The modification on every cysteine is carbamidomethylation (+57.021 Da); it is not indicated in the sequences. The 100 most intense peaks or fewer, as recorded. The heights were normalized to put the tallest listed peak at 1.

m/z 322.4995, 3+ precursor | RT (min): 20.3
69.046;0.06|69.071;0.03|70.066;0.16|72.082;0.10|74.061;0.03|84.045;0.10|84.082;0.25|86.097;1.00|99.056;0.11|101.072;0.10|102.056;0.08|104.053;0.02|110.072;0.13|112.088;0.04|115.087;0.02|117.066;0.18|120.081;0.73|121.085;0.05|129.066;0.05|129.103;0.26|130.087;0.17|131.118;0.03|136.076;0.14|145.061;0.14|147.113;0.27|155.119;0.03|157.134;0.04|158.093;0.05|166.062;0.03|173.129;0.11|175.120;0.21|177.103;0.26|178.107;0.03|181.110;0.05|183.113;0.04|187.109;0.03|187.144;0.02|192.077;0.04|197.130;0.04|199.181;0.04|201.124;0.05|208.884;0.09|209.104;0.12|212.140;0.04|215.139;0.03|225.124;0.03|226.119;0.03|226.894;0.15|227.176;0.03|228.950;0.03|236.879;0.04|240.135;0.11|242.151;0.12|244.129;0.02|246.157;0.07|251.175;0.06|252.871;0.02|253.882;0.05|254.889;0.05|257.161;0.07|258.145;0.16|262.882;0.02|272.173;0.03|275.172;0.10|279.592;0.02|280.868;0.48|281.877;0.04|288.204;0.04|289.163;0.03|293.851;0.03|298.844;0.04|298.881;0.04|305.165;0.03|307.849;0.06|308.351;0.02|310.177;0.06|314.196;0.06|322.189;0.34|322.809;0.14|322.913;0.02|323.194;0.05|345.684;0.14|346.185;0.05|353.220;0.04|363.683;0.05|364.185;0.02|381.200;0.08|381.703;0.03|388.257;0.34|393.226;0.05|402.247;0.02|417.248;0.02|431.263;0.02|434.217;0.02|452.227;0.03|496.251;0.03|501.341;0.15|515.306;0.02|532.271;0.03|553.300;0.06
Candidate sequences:
1. GFAHGSVYK (98%)
Theoretical neutral mass: 964.4767 Da; Precursor mass error: +0.0 ppm; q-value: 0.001; Taxon: Homo sapiens; Residues whose order the peaks leave open: G1-F2, G5-V7
Fragment matches:
72.082 imm V
74.061 y1^2
84.082 imm K-NH3
110.072 imm H
120.081 imm F
121.085 imm F 13C
129.103 y1-H2O
130.087 y1-NH3
136.076 imm Y
147.113 y1
177.103 a2
178.107 a2 13C
226.119 internal-GSV-H2O
244.129 internal-GSV
310.177 y2
345.684 y6^2
346.185 y6^2 13C
381.200 y7^2
381.703 y7^2 13C
553.300 y5

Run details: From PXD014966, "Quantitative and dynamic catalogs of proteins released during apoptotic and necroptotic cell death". The sample was prepared from Homo sapiens. Sample details: time: 7 h; method: label-free. Protease used: trypsin. The experiment used HCD for fragmentation.